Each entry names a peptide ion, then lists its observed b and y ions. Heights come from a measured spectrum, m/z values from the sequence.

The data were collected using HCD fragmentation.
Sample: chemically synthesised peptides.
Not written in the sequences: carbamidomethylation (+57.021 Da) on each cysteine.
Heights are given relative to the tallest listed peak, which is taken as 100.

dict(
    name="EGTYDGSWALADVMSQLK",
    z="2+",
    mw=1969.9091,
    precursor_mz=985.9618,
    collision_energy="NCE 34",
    msms=[(147.113,79.5,"y1+"),(187.071,30.5,"b2+"),(260.197,45.0,"y2+"),(288.119,43.6,"b3+"),(388.255,21.4,"y3+"),(475.287,94.3,"y4+"),(606.328,54.9,"y5+"),(705.396,58.8,"y6+"),(820.423,37.3,"y7+"),(891.460,94.3,"y8+"),(1004.544,100.0,"y9+"),(1075.582,90.8,"y10+"),(1261.661,35.0,"y11+"),(1348.693,18.2,"y12+"),(1405.714,32.2,"y13+"),(1520.741,33.6,"y14+")]
)

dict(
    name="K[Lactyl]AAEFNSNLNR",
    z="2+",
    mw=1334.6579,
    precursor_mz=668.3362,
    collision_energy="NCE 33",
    msms=[(175.119,14.1,"y1+"),(272.160,32.5,"b2+"),(289.162,5.9,"y2+"),(302.164,0.8,"y5++"),(343.198,51.8,"b3+"),(402.246,4.4,"y3+"),(432.720,0.6,"y7++"),(472.240,7.9,"b4+"),(516.289,5.6,"y4+"),(603.321,15.3,"y5+"),(619.309,1.2,"b5+"),(717.364,30.2,"y6+"),(733.352,0.9,"b6+"),(864.432,52.6,"y7+"),(993.475,41.9,"y8+"),(1064.512,100.0,"y9+"),(1135.549,60.1,"y10+")]
)

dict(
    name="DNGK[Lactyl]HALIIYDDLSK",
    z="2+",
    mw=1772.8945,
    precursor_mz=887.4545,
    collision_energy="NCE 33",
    msms=[(147.113,38.2,"y1+"),(230.077,16.7,"b2+"),(234.145,100.0,"y2+"),(287.099,17.7,"b3+"),(347.229,42.2,"y3+"),(461.243,4.2,"b8++"),(462.256,49.0,"y4+"),(487.215,21.2,"b4+"),(517.785,3.7,"b9++"),(577.283,34.1,"y5+"),(624.274,59.6,"b5+"),(644.351,26.5,"y11++"),(695.311,78.7,"b6+"),(740.346,56.2,"y6+"),(744.409,4.5,"y12++"),(772.920,6.6,"y13++"),(808.395,84.2,"b7+"),(829.941,6.7,"y14++"),(853.430,50.2,"y7+"),(921.479,91.2,"b8+"),(966.514,43.6,"y8+"),(1034.563,48.6,"b9+"),(1079.598,50.7,"y9+"),(1150.635,65.0,"y10+"),(1197.626,7.8,"b10+"),(1287.694,52.3,"y11+"),(1312.653,13.4,"b11+"),(1427.680,30.2,"b12+"),(1540.764,6.5,"b13+"),(1627.796,2.4,"b14+")]
)

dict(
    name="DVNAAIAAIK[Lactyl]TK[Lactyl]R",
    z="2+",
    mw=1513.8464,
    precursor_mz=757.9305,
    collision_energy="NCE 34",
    msms=[(175.119,9.4,"y1+"),(215.103,11.7,"b2+"),(329.146,27.6,"b3+"),(375.235,5.3,"y2+"),(400.183,30.2,"b4+"),(430.764,0.4,"y6++"),(471.220,23.1,"b5+"),(476.283,12.9,"y3+"),(584.304,4.5,"b6+"),(655.341,3.4,"b7+"),(676.399,23.2,"y4+"),(726.378,3.3,"b8+"),(789.483,23.8,"y5+"),(839.462,0.7,"b9+"),(860.520,45.2,"y6+"),(931.557,100.0,"y7+"),(1039.578,0.4,"b10+"),(1044.641,62.4,"y8+"),(1115.678,37.8,"y9+"),(1186.715,10.6,"y10+"),(1300.758,5.6,"y11+")]
)